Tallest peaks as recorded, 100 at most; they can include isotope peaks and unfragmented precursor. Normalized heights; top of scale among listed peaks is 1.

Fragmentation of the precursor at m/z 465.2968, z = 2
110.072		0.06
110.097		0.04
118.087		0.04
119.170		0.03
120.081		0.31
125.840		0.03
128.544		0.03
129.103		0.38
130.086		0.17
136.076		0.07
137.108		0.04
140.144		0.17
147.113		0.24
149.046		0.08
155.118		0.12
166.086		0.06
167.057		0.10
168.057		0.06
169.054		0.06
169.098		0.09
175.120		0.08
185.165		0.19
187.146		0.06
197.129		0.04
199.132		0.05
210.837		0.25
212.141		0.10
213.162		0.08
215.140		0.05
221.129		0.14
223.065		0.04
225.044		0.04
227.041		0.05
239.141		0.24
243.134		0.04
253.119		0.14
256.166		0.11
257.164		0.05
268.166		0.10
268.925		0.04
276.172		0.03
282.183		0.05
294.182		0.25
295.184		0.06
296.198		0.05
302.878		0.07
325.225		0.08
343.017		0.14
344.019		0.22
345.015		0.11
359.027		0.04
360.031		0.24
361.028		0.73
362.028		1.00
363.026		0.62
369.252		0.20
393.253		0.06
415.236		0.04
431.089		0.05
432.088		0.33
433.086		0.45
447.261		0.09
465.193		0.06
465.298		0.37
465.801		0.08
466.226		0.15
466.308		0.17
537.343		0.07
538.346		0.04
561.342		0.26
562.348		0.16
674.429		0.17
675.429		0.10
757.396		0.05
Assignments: y(1) +K (147.11), y(2) +F (294.18), y(3) +V (393.25), y(5) +PA (561.34), y(6) +I (674.43), b(2) +[Delta:H(2)C(2)]-TK (256.17), b(3) +I (369.25), b(5) +PA (537.34), y(1)-H2O (129.10), y(1)-NH3 (130.09), y(2)-H2O (276.17), y(4)-NH3 (447.26), b(2)-NH3 (239.14), precursor(2+) (465.30), int(PAV) (268.17), int(IPA) (282.18), int(PAVF) (415.24), Imm-F (120.08), y(2) iso1 (295.18), precursor(2+) iso1 (465.80), b(5) iso1 (538.35), y(5) iso1 (562.35), y(6) iso1 (675.43)
Possible identities: {"[Delta:H(2)C(2)]-TKIPAVFK": "85%", "none of these": "15%"}
PTMs: an acetaldehyde adduct on the N-terminus
Monoisotopic mass: 928.5746 Da
Backbone bonds with an ion: 5 of 7
From protein: Beta-lactoglobulin (LGB, P02754)
Residues: 92-99
Measured neutral mass: 928.579 Da
Residues the ladder does not order: T1-K2, P4-A5

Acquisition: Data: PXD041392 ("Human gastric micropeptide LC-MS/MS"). organism=Homo sapiens. For digestion, trypsin was used. The peptides were measured on Orbitrap Fusion Lumos.